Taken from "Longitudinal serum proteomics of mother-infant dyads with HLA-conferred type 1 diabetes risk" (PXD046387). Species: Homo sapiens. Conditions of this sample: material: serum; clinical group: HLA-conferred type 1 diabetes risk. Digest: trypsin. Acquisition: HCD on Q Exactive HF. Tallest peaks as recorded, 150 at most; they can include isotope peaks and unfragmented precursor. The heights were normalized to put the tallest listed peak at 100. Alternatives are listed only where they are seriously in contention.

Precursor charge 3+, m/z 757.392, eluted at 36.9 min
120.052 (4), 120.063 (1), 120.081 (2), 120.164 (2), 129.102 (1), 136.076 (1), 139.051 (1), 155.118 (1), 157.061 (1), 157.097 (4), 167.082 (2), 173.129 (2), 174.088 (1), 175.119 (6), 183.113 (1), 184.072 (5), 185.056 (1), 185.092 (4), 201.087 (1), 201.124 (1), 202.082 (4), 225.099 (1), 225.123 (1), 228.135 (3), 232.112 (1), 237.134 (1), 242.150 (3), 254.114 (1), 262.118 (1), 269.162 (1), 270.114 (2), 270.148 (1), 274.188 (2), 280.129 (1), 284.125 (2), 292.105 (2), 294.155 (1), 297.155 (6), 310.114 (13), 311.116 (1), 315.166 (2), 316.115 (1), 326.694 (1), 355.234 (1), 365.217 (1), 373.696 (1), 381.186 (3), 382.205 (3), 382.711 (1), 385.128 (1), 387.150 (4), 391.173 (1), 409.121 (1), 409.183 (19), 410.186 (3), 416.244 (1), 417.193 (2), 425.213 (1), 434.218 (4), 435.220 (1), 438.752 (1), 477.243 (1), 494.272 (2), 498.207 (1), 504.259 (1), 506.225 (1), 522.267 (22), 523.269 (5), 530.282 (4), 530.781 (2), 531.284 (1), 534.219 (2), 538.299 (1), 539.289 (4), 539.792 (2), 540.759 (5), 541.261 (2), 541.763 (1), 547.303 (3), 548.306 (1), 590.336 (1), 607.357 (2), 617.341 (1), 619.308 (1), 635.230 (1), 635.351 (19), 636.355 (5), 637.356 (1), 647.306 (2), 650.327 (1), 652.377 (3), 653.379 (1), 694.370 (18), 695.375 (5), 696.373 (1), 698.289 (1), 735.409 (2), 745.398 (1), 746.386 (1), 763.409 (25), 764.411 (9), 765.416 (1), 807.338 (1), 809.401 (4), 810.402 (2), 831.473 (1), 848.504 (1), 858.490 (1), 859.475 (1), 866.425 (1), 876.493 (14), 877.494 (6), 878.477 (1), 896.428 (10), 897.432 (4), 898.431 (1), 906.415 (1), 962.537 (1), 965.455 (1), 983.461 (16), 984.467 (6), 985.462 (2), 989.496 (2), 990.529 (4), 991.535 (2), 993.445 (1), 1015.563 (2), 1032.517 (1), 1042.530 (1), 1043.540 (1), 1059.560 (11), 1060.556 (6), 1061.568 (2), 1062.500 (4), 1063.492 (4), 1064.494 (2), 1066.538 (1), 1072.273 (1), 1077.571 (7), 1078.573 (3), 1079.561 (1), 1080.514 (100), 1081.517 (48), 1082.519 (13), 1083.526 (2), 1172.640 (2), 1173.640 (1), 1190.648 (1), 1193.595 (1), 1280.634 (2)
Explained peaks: immonium F (120.081), int PS-CO (157.097), int PS-H2O (167.082), int SI-CO (173.129), int NS-CO (174.088), y1 (175.119), int SI-H2O (183.113), int NS-H2O (184.072), int PS (185.092), int SI (201.124), int NS (202.082), int LN (228.135), int HV (237.134), int LQ (242.150), y2 (274.188), b3-H2O (292.105), int GHV (294.155), int LNS-H2O (297.155), b3 (310.114), b3 M+1 (311.116), int LNS (315.166), int ILQ (355.234), b7-NH3^2 (373.696), a4 (381.186), b7^2 (382.205), b7^2 M+1 (382.711), int PSSD (387.150), b4-H2O (391.173), b4 (409.183), b4 M+1 (410.186), y3-NH3 (417.193), y3 (434.218), y3 M+1 (435.220), b8^2 (438.752), a5 (494.272), b5-H2O (504.259), b5 (522.267), b5 M+1 (523.269), int PSSDF (534.219), b10^2 (539.289), b10^2 M+1 (539.792), y9^2 (540.759), y9^2 M+1 (541.261), y9^2 M+2 (541.763), y4 (547.303), y4 M+1 (548.306), a6 (607.357), b6-H2O (617.341), b6 (635.351), b6 M+1 (636.355), b6 M+2 (637.356), int PSSDFL (647.306), y5 (694.370), y5 M+1 (695.375), y5 M+2 (696.373), a7 (735.409), b7-H2O (745.398), b7-NH3 (746.386), b7 (763.409), b7 M+1 (764.411), b7 M+2 (765.416), y6 (809.401), y6 M+1 (810.402), a8 (848.504), b8-H2O (858.490), b8 (876.493), b8 M+1 (877.494), y7 (896.428), y7 M+1 (897.432), y7 M+2 (898.431), a9 (962.537), y8-H2O (965.455), y8 (983.461), y8 M+1 (984.467), y8 M+2 (985.462), b9 (990.529), b9 M+1 (991.535), b10-H2O (1059.560), b10-H2O M+1 (1060.556), b10-H2O M+2 (1061.568), y9-H2O (1062.500), b10 (1077.571), b10 M+1 (1078.573), y9 (1080.514), y9 M+1 (1081.517), y9 M+2 (1082.519), y9 M+3 (1083.526), b11-H2O (1172.640), b11-H2O M+1 (1173.640), b11 (1190.648), y10 (1193.595), y11 (1280.634)
Assignment: DGHVILQLNSIPSSDFLC(cam)VR (prob. 0.99)
Modifications: carbamidomethylation on C18; Elemental formula: C99H160N28O31S; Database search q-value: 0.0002; Source protein: Complement C5 (C5, P01031); Protein's organism: Homo sapiens; Precursor neutral mass: 2269.154 Da